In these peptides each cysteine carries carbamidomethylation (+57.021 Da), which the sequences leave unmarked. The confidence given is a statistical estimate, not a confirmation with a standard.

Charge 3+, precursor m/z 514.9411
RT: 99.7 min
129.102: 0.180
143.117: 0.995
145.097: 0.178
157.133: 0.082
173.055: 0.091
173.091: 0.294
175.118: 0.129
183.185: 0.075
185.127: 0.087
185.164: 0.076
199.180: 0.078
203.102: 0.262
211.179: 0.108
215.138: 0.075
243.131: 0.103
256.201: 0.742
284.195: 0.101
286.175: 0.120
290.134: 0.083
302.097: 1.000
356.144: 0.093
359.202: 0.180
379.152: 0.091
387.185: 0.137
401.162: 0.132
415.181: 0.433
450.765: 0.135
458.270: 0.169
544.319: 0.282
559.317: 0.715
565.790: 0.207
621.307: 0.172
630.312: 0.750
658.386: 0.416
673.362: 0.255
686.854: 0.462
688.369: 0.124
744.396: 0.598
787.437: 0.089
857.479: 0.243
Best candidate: none found

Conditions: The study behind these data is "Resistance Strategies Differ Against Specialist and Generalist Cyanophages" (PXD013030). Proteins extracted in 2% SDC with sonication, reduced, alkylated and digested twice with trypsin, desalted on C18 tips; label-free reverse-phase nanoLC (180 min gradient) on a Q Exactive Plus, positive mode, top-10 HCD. Conditions of this sample: organism: Synechococcus; treatment: cyanophage infection. The protease here was trypsin. Spectra were acquired by HCD fragmentation.